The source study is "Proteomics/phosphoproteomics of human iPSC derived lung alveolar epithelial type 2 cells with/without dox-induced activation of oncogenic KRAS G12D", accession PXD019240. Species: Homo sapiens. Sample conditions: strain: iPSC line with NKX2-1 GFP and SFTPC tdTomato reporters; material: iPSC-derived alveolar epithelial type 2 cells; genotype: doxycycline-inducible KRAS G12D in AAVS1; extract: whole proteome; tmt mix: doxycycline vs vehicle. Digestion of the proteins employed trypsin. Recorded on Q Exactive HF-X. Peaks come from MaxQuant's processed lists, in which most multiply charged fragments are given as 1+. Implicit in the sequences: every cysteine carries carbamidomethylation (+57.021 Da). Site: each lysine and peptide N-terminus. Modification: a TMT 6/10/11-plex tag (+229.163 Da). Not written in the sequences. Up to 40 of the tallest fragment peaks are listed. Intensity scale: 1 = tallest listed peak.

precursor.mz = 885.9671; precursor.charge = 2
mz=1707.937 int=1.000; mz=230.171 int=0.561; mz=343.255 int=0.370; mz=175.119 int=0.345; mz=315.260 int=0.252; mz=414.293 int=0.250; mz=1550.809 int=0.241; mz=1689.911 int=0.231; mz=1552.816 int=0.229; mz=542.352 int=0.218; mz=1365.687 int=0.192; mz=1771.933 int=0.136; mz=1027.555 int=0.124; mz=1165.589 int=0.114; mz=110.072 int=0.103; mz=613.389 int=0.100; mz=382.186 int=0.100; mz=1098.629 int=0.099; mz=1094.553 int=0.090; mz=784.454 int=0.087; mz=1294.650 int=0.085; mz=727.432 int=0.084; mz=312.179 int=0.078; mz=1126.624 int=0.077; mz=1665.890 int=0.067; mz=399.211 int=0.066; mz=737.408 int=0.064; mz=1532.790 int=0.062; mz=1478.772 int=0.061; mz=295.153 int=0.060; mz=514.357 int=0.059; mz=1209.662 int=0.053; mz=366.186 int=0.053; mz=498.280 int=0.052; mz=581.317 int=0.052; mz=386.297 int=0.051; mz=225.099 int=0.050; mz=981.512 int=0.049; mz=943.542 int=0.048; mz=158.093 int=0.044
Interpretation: LAQANGWGVM[Oxidation]VSHR
Posterior probability: 0.99
Modified residues: oxidation on M10
Elemental formula: C74[13C]4H124N23[15N]O21S
Calculated mass: 1769.9198 Da
Precursor error: -0.1 ppm
Bonds covered: 12 of 13
From protein: Alpha-enolase (ENO1, P06733)
Residues: 359-372
Stretches of unproven order: W7-G8
Peak labels:
- 175.119: y1
- 312.179: y2
- 399.211: y3
- 498.280: y4
- 343.255: b1
- 414.293: b2
- 542.352: b3
- 613.389: b4
- 727.432: b5
- 784.454: b6
- 1027.555: b8
- 1126.624: b9
- 158.093: y1-NH3
- 295.153: y2-NH3
- 382.186: y3-NH3
- 581.317: y5-CH4SO
- 737.408: y7-CH4SO
- 1094.553: y10-CH4SO
- 1165.589: y11-CH4SO
- 1209.662: b10-CH4SO
- 315.260: a1
- 386.297: a2
- 514.357: a3
- 1098.629: a9
- 225.099: internal SH
- 110.072: immonium H
- 230.171: intact tag